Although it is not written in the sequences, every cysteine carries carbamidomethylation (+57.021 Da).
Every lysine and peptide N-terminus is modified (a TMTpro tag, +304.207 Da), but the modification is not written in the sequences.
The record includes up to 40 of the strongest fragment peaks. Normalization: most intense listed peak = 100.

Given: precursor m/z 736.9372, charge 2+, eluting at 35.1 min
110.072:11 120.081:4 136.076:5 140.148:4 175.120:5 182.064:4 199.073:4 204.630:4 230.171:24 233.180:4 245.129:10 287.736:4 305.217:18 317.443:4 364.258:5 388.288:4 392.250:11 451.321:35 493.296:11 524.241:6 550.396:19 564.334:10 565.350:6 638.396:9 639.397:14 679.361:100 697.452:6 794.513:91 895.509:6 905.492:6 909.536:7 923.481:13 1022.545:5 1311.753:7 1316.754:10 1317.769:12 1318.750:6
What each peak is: 451.321 = y1; 550.396 = y2; 697.452 = y3; 794.513 = y4; 909.536 = y5; 392.250 = b1; 493.296 = b2; 564.334 = b3; 679.361 = b4; 923.481 = b6; 1022.545 = b7; 364.258 = a1; 245.129 = int(PF); 120.081 = imm F; 305.217 = tag ion
Proposed sequence: STADPFVK
ID confidence: 99%
Alternatives: nothing close
Modified residues: only the fixed ones
Chemical formula: C55[13C]14H111N11[15N]4O19
Error: +4.5 ppm
Backbone bonds with an ion: 7 of 7
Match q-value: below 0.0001
From protein: Synaptotagmin-12 (Syt12, Q920N7)
Position in protein: 317-324
Order taken from the database: none

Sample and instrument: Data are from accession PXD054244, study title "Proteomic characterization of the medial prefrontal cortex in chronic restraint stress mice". Organism(s): Mus musculus. Conditions of this sample: material: medial prefrontal cortex. The proteins underwent trypsin digestion. Measurements were performed with Orbitrap Fusion Lumos as the instrument.